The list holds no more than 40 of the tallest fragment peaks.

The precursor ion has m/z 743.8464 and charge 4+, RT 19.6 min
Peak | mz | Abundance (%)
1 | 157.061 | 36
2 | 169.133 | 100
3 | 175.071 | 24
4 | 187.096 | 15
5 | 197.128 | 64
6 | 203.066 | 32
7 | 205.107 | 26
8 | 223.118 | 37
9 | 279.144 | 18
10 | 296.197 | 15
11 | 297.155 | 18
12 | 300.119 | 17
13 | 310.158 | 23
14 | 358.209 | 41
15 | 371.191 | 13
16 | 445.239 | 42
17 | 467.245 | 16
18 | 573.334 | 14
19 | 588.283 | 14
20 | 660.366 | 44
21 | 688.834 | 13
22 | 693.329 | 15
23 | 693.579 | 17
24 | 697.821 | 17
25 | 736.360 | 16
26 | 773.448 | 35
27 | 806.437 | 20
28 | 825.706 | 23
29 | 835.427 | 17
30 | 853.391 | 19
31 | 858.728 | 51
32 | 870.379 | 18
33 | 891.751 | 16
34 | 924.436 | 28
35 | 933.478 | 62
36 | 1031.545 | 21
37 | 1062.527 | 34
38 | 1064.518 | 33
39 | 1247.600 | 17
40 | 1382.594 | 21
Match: SDPVVSYRETVSEESDQMC(cam)LSKSPNK (confidence 0.99)
Monoisotopic mass: 2971.3539 Da
Mass error: +0.9 ppm
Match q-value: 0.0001
Source protein: Eukaryotic translation elongation factor 2 (eEF2, P13060)
Residues: 559-584
Taxon: Drosophila melanogaster
Residues whose order the peaks leave open: S1-D2, S6-V11, S12-E14, S15-Q17, P24-K26
Fragment annotation: y3 = 358.209; y4 = 445.239; y5 = 573.334; y6 = 660.366; y7 = 773.448; y8 = 933.478; y8 2+ = 467.245; y9 = 1064.518; y12 2+ = 697.821; y15 2+ = 870.379; y21 3+ = 825.706; y22 3+ = 858.728; y23 3+ = 891.751; y24 4+ = 693.329; b2 = 203.066; b3 = 300.119; y10-NH3 2+ = 588.283; a2 = 175.071; int. PV-CO = 169.133; int. PV = 197.128; int. PVV = 296.197; y24 4+ isotope = 693.579

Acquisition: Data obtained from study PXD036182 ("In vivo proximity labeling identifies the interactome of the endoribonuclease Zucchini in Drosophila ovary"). Sample origin: Drosophila melanogaster. Experimental condition: material: ovary; genotype: transgenic Zucchini-TurboID; treatment: bait: Zucchini-TurboID; extract: streptavidin-enriched biotinylated peptides. Cleavage enzyme: trypsin. Instrument used: Orbitrap Eclipse. Fragmentation used: HCD.